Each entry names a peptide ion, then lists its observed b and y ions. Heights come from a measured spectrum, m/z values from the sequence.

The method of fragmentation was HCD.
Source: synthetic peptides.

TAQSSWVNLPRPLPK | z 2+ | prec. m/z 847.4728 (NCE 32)
mz=1450.780 int=86 = b13,
mz=1393.795 int=314 = y12,
mz=1306.763 int=252 = y11,
mz=1240.643 int=54 = b11,
mz=1219.731 int=360 = y10,
mz=1033.652 int=607 = y9,
mz=987.489 int=87 = b9,
mz=934.583 int=892 = y8,
mz=820.540 int=299 = y7,
mz=796.949 int=57 = y14^2+,
mz=761.430 int=126 = y13^2+,
mz=760.362 int=43 = b7,
mz=707.456 int=1000 = y6,
mz=697.401 int=72 = y12^2+,
mz=661.294 int=75 = b6,
mz=653.885 int=56 = y11^2+,
mz=475.215 int=69 = b5,
mz=454.302 int=77 = y4,
mz=388.183 int=97 = b4,
mz=301.151 int=171 = b3,
mz=244.166 int=356 = y2,
mz=173.092 int=194 = b2,
mz=147.113 int=27 = y1

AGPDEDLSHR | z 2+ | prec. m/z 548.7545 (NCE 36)
mz=1025.465 int=44 = y9,
mz=968.443 int=155 = y8,
mz=871.390 int=1000 = y7,
mz=756.363 int=671 = y6,
mz=627.321 int=615 = y5,
mz=513.236 int=257 = y9^2+,
mz=512.294 int=618 = y4,
mz=484.725 int=787 = y8^2+,
mz=436.199 int=61 = y7^2+,
mz=399.210 int=450 = y3,
mz=378.685 int=45 = y6^2+,
mz=341.146 int=61 = b4,
mz=312.178 int=177 = y2,
mz=226.119 int=58 = b3,
mz=175.119 int=396 = y1,
mz=129.066 int=78 = b2

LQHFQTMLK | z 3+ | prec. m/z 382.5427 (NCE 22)
mz=904.471 int=19 = y7,
mz=886.424 int=152 = b7,
mz=767.412 int=497 = y6,
mz=755.383 int=154 = b6,
mz=654.336 int=77 = b5,
mz=620.344 int=278 = y5,
mz=526.277 int=99 = b4,
mz=516.768 int=890 = y8^2+,
mz=500.258 int=700 = b8^2+,
mz=492.285 int=1000 = y4,
mz=452.739 int=813 = y7^2+,
mz=391.237 int=347 = y3,
mz=384.210 int=166 = y6^2+,
mz=379.209 int=459 = b3,
mz=378.195 int=109 = b6^2+,
mz=327.672 int=209 = b5^2+,
mz=263.642 int=49 = b4^2+,
mz=260.197 int=419 = y2,
mz=246.646 int=49 = y4^2+,
mz=242.150 int=68 = b2,
mz=190.108 int=40 = b3^2+,
mz=147.113 int=538 = y1

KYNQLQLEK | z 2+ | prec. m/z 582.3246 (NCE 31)
mz=1035.547 int=1000 = y8,
mz=1017.536 int=312 = b8,
mz=888.494 int=317 = b7,
mz=872.484 int=964 = y7,
mz=775.410 int=305 = b6,
mz=647.351 int=189 = b5,
mz=630.382 int=206 = y5,
mz=534.267 int=104 = b4,
mz=517.298 int=188 = y4,
mz=444.751 int=34 = b7^2+,
mz=406.208 int=55 = b3,
mz=389.239 int=330 = y3,
mz=388.208 int=158 = b6^2+,
mz=324.179 int=40 = b5^2+,
mz=292.166 int=191 = b2,
mz=276.155 int=393 = y2,
mz=147.113 int=651 = y1

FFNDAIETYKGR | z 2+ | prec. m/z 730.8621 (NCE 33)
mz=1313.648 int=75 = y11,
mz=1286.605 int=9 = b11,
mz=1166.580 int=834 = y10,
mz=1052.537 int=426 = y9,
mz=937.510 int=611 = y8,
mz=866.473 int=727 = y7,
mz=753.389 int=1000 = y6,
mz=708.335 int=25 = b6,
mz=657.328 int=159 = y11^2+,
mz=624.346 int=432 = y5,
mz=595.251 int=87 = b5,
mz=583.794 int=198 = y10^2+,
mz=526.772 int=53 = y9^2+,
mz=524.214 int=150 = b4,
mz=523.299 int=168 = y4,
mz=469.259 int=62 = y8^2+,
mz=433.740 int=28 = y7^2+,
mz=409.187 int=88 = b3,
mz=377.198 int=19 = y6^2+,
mz=360.235 int=106 = y3,
mz=295.144 int=316 = b2,
mz=232.140 int=178 = y2,
mz=175.119 int=74 = y1

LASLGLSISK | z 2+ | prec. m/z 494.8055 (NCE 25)
mz=875.520 int=227 = y9,
mz=804.483 int=1000 = y8,
mz=717.451 int=163 = y7,
mz=604.366 int=588 = y6,
mz=547.345 int=60 = y5,
mz=442.266 int=10 = b5,
mz=438.263 int=13 = y9^2+,
mz=434.261 int=79 = y4,
mz=402.745 int=73 = y8^2+,
mz=385.245 int=28 = b4,
mz=359.229 int=6 = y7^2+,
mz=347.229 int=18 = y3,
mz=272.160 int=170 = b3,
mz=234.145 int=50 = y2,
mz=185.128 int=554 = b2,
mz=147.113 int=26 = y1

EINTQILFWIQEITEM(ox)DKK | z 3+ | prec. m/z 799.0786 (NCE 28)
mz=1696.861 int=32 = y13,
mz=1583.777 int=76 = y12,
mz=1436.709 int=112 = y11,
mz=1250.630 int=165 = y10,
mz=1145.599 int=14 = b9,
mz=1137.546 int=240 = y9,
mz=1077.051 int=711 = y17^2+,
mz=1020.030 int=340 = y16^2+,
mz=1009.487 int=171 = y8,
mz=969.506 int=498 = y15^2+,
mz=959.520 int=28 = b8,
mz=905.476 int=938 = y14^2+,
mz=880.444 int=137 = y7,
mz=848.934 int=1000 = y13^2+,
mz=812.451 int=23 = b7,
mz=792.392 int=523 = y12^2+,
mz=767.360 int=211 = y6,
mz=718.858 int=304 = y11^2+,
mz=699.367 int=71 = b6,
mz=666.313 int=77 = y5,
mz=625.818 int=118 = y10^2+,
mz=586.283 int=61 = b5,
mz=569.276 int=127 = y9^2+,
mz=537.270 int=79 = y4,
mz=505.247 int=28 = y8^2+,
mz=458.225 int=79 = b4,
mz=440.726 int=11 = y7^2+,
mz=390.235 int=29 = y3,
mz=384.184 int=10 = y6^2+,
mz=357.177 int=132 = b3,
mz=275.208 int=156 = y2,
mz=243.134 int=241 = b2,
mz=147.113 int=41 = y1

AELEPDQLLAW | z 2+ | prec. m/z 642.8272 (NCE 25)
mz=1084.567 int=35 = y9,
mz=1080.557 int=459 = b10,
mz=1009.520 int=307 = b9,
mz=971.483 int=34 = y8,
mz=896.436 int=290 = b8,
mz=842.441 int=299 = y7,
mz=783.352 int=92 = b7,
mz=540.266 int=15 = b5,
mz=502.302 int=29 = y4,
mz=443.214 int=149 = b4,
mz=389.218 int=36 = y3,
mz=314.171 int=121 = b3,
mz=276.134 int=548 = y2,
mz=205.097 int=1000 = y1,
mz=201.087 int=164 = b2

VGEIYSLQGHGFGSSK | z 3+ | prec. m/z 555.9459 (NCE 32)
mz=1267.607 int=112 = y12,
mz=1104.543 int=245 = y11,
mz=1017.511 int=136 = y10,
mz=904.427 int=215 = y9,
mz=783.881 int=467 = y15^2+,
mz=776.369 int=497 = y8,
mz=755.370 int=121 = y14^2+,
mz=719.347 int=157 = y7,
mz=690.849 int=318 = y13^2+,
mz=649.319 int=13 = b6,
mz=634.307 int=1000 = y12^2+,
mz=582.288 int=340 = y6,
mz=562.287 int=28 = b5,
mz=552.775 int=679 = y11^2+,
mz=542.775 int=13 = b10^2+,
mz=525.267 int=79 = y5,
mz=509.259 int=268 = y10^2+,
mz=452.717 int=138 = y9^2+,
mz=399.224 int=70 = b4,
mz=388.688 int=40 = y8^2+,
mz=378.198 int=144 = y4,
mz=360.177 int=50 = y7^2+,
mz=321.177 int=56 = y3,
mz=286.140 int=681 = b3,
mz=263.137 int=29 = y5^2+,
mz=234.145 int=116 = y2,
mz=157.097 int=525 = b2,
mz=147.113 int=151 = y1

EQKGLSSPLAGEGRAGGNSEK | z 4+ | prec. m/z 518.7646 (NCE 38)
mz=1245.618 int=12 = y13,
mz=1132.534 int=59 = y12,
mz=1061.497 int=53 = y11,
mz=875.433 int=34 = y9,
mz=818.411 int=14 = y8,
mz=730.373 int=53 = b7,
mz=715.355 int=20 = y15^2+,
mz=671.839 int=159 = y14^2+,
mz=662.310 int=32 = y7,
mz=648.336 int=10 = y20^3+,
mz=643.341 int=15 = b6,
mz=623.313 int=370 = y13^2+,
mz=591.273 int=32 = y6,
mz=566.771 int=1000 = y12^2+,
mz=556.309 int=27 = b5,
mz=534.252 int=11 = y5,
mz=531.252 int=410 = y11^2+,
mz=502.741 int=46 = y10^2+,
mz=448.229 int=98 = y14^3+,
mz=443.225 int=20 = b4,
mz=438.220 int=119 = y9^2+,
mz=363.187 int=55 = y3,
mz=276.155 int=42 = y2,
mz=258.108 int=33 = b2,
mz=147.113 int=252 = y1

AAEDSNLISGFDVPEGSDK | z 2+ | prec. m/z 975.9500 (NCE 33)
mz=1564.749 int=5 = y15,
mz=1477.717 int=11 = y14,
mz=1363.674 int=40 = y13,
mz=1250.590 int=159 = y12,
mz=1137.506 int=323 = y11,
mz=1050.474 int=130 = y10,
mz=993.452 int=36 = y9,
mz=958.448 int=8 = b10,
mz=901.426 int=5 = b9,
mz=846.384 int=66 = y8,
mz=814.394 int=25 = b8,
mz=731.357 int=165 = y7,
mz=701.310 int=156 = b7,
mz=632.289 int=1000 = y6,
mz=588.226 int=45 = b6,
mz=535.236 int=33 = y5,
mz=474.183 int=29 = b5,
mz=406.193 int=141 = y4,
mz=387.151 int=40 = b4,
mz=349.172 int=19 = y3,
mz=272.124 int=22 = b3,
mz=262.140 int=23 = y2,
mz=147.113 int=22 = y1,
mz=143.081 int=46 = b2

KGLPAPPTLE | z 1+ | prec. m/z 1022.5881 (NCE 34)
mz=894.493 int=5 = y9,
mz=875.535 int=46 = b9,
mz=837.472 int=20 = y8,
mz=762.451 int=20 = b8,
mz=724.388 int=79 = y7,
mz=661.403 int=5 = b7,
mz=627.335 int=11 = y6,
mz=564.350 int=43 = b6,
mz=556.298 int=1000 = y5,
mz=467.298 int=169 = b5,
mz=459.245 int=72 = y4,
mz=396.261 int=47 = b4,
mz=362.192 int=6 = y3,
mz=299.208 int=37 = b3,
mz=261.145 int=12 = y2,
mz=186.124 int=3 = b2,
mz=148.060 int=5 = y1

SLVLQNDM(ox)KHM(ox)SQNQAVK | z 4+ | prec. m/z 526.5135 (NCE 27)
mz=902.427 int=44 = y15^2+,
mz=845.885 int=137 = y14^2+,
mz=829.885 int=29 = b14^2+,
mz=781.856 int=171 = y13^2+,
mz=774.410 int=20 = y7,
mz=724.835 int=38 = y12^2+,
mz=687.378 int=17 = y6,
mz=672.672 int=25 = y17^3+,
mz=667.321 int=17 = y11^2+,
mz=665.318 int=15 = b11^2+,
mz=634.977 int=1000 = y16^3+,
mz=601.954 int=503 = y15^3+,
mz=596.279 int=33 = b15^3+,
mz=564.259 int=157 = y14^3+,
mz=553.592 int=11 = b14^3+,
mz=529.756 int=15 = y9^2+,
mz=445.217 int=15 = y11^3+,
mz=300.192 int=57 = b3,
mz=246.181 int=12 = y2,
mz=201.123 int=309 = b2,
mz=147.113 int=59 = y1

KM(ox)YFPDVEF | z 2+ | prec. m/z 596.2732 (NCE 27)
mz=1026.460 int=634 = b8,
mz=897.417 int=993 = b7,
mz=798.349 int=1000 = b6,
mz=753.345 int=30 = y6,
mz=683.322 int=28 = b5,
mz=606.277 int=183 = y5,
mz=586.269 int=331 = b4,
mz=513.734 int=39 = b8^2+,
mz=449.212 int=45 = b7^2+,
mz=439.201 int=41 = b3,
mz=399.678 int=113 = b6^2+,
mz=394.197 int=23 = y3,
mz=342.165 int=15 = b5^2+,
mz=295.129 int=159 = y2,
mz=276.138 int=54 = b2,
mz=166.086 int=981 = y1